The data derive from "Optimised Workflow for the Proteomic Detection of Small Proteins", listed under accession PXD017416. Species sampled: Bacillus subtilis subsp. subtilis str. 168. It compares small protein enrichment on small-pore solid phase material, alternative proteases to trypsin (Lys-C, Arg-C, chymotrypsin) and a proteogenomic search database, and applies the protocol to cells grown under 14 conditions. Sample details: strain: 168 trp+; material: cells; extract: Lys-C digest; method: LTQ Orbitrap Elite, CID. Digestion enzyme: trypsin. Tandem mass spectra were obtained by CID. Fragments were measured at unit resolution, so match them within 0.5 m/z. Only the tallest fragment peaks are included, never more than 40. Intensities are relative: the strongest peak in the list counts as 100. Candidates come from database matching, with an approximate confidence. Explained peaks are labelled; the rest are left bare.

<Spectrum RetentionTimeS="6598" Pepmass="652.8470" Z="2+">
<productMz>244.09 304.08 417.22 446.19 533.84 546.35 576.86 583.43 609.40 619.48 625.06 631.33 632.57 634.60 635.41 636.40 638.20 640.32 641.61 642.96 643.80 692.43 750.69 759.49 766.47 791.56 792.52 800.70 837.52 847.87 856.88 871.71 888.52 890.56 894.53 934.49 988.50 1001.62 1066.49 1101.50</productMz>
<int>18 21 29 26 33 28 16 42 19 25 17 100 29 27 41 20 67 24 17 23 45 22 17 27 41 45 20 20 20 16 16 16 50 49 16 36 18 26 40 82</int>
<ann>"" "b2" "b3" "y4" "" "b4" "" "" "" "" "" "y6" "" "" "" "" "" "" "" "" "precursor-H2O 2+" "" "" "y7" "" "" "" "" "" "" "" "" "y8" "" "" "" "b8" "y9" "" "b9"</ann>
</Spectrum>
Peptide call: (+43.01)-FIIEQGQEIGK
Reliability: strong
Alternatives: nothing close
Calculated mass: 1303.6772 Da | Mass error: +1.7 ppm | Intensity explained: 36% | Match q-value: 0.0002 | Protein match: Uncharacterized isomerase YfhB (yfhB, O31570) | Observed mass: 1303.679 Da | Order not fixed by the main ion series: F1-I2, G6-Q7, G10-K11